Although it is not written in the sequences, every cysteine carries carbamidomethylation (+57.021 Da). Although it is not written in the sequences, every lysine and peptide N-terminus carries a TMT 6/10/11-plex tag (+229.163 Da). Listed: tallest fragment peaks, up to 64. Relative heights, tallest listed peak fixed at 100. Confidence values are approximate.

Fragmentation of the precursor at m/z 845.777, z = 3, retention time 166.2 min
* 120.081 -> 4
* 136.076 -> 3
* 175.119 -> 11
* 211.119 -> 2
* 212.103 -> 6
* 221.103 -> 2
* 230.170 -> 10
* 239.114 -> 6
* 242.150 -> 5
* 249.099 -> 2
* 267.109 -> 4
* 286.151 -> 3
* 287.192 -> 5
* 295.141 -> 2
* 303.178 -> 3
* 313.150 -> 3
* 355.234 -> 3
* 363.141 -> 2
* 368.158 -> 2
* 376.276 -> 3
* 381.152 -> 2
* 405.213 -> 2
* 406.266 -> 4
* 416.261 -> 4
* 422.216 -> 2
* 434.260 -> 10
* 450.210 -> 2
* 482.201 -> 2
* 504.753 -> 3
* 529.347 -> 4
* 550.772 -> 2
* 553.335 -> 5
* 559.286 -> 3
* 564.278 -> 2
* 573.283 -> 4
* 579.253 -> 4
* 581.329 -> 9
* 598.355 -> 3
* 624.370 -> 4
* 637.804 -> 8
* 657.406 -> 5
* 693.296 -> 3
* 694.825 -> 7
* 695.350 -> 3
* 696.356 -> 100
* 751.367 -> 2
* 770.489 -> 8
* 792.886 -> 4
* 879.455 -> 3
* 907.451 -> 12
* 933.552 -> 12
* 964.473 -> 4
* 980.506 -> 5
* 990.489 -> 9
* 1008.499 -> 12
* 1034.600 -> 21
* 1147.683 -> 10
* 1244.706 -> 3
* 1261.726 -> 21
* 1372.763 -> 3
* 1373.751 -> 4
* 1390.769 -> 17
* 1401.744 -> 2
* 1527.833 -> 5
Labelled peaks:
mz,ion
175.119,y1 +R
303.178,y2 +Q
416.261,y3 +L
529.347,y4 +L
657.406,y5 +Q
770.489,y6 +L
933.552,y7 +Y
1034.600,y8 +T
1147.683,y9 +L
1261.726,y10 +N
1390.769,y11 +E
1527.833,y12 +H
287.192,b1 +G
434.260,b2 +F
581.329,b3 +F
696.356,b4 +D
907.451,b6 +PN
1008.499,b7 +T
573.283,b8++ +H
637.804,b9++ +E
694.825,b10++ +N
751.367,b11++ +L
286.151,y2-NH3
1244.706,y10-NH3
1372.763,y11-H2O
1373.751,y11-NH3
990.489,b7-H2O
564.278,b8-H2O++
792.886,b12-H2O++
406.266,a2
553.335,a3
879.455,a6
980.506,a7
211.119,internal TH-CO
212.103,internal PN
221.103,internal TH-H2O
239.114,internal TH
242.150,internal LQ
249.099,internal HE-H2O
267.109,internal HE
295.141,internal PNT-H2O
313.150,internal PNT
355.234,internal LQL
363.141,internal HEN-H2O
368.158,internal THE
381.152,internal HEN
405.213,internal YLQ
450.210,internal PNTH
482.201,internal NTHE
579.253,internal PNTHE
693.296,internal PNTHEN
120.081,immonium F
136.076,immonium Y
230.170,cleaved tag
Best hit: GFFDPNTHENLTYLQLLQR - very strong
Modified residues: only the fixed ones; Chemical formula: C113[13C]4H176N29[15N]O33; Calculated mass: 2534.3121 Da; Intensity explained: 93%; Bond coverage: 17 of 18; Neutral mass: 2534.309 Da; Stretches of unproven order: P5-N6

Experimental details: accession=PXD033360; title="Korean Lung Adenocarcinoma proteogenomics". Sampled organism(s): Homo sapiens. Recorded for this sample: material: lung tissue; clinical group: never-smoker lung adenocarcinoma without EGFR or ALK alteration; extract: tryptic peptides, high-pH reversed-phase fraction, global proteome; fraction: 11. Cleaved with trypsin. Spectra were acquired by HCD fragmentation; the instrument was Q Exactive.